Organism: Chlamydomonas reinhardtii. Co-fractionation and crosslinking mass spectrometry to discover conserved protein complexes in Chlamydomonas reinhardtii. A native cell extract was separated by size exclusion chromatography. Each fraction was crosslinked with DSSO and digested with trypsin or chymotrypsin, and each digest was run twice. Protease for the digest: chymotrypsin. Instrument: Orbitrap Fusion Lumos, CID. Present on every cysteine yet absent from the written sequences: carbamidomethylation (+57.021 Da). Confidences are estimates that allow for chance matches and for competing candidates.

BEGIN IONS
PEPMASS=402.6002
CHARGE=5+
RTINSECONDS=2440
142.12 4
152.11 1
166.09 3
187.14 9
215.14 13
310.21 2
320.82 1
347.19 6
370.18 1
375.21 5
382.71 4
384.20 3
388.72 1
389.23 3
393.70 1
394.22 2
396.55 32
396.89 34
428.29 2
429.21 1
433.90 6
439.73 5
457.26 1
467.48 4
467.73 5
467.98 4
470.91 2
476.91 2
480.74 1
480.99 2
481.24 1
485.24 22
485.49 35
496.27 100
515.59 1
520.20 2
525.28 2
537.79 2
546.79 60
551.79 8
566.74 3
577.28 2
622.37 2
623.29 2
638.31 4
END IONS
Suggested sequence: AAHWDELHGDIAGARARY
Confidence: 0.90
Runners-up: -
Formula: C88H129N29O26
Calculated mass: 2007.9664 Da
Share of listed intensity explained: 7%
Backbone bonds with an ion: 7 of 17
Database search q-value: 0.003
Residues the ladder does not order: A1-H3, W4-D5, L7-H8, G9-D10, G13-Y18
What each peak is:
| m/z | ion |
|---|---|
| 347.19 | y(6)^2+ |
| 382.71 | y(7)^2+ |
| 525.28 | y(10)^2+ |
| 433.90 | y(12)^3+ |
| 476.91 | y(13)^3+ |
| 577.28 | y(15)^3+ |
| 320.82 | b(8)^3+ |
| 566.74 | b(10)^2+ |
| 623.29 | b(11)^2+ |